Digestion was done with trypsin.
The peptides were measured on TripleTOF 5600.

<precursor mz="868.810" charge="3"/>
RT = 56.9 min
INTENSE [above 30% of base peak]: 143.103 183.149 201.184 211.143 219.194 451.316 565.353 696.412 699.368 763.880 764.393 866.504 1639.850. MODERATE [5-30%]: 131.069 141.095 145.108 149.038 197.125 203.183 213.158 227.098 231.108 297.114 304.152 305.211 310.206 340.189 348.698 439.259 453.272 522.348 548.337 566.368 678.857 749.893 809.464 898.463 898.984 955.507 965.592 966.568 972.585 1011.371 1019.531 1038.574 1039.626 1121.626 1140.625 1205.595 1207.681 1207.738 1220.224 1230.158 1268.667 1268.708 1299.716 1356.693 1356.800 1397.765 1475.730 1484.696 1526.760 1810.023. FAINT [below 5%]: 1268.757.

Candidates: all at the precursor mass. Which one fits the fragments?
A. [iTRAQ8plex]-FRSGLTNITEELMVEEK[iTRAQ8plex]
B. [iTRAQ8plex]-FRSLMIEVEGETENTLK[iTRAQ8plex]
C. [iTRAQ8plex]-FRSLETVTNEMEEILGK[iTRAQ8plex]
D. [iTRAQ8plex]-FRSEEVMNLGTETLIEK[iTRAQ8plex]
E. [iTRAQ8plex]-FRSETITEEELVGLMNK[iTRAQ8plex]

E
b and y ions matched to peaks: 4 for A, 2 for B, 3 for C, 2 for D and 15 for E.

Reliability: 99%
Fragment matches: y1 (451.316); y2 (565.353); y3 (696.412); y3++ (348.698); y5 (866.504); y6 (965.592); y8 (1207.681); y14++ (955.507); b6 (1038.574); b8 (1268.667); b9++ (699.368); b10 (1526.760); b10++ (763.880); b11 (1639.850); b13++ (898.463); y2-NH3 (548.337); y3-NH3++ (340.189); b7-H2O (1121.626); internal LV (213.158); whole tag (305.211)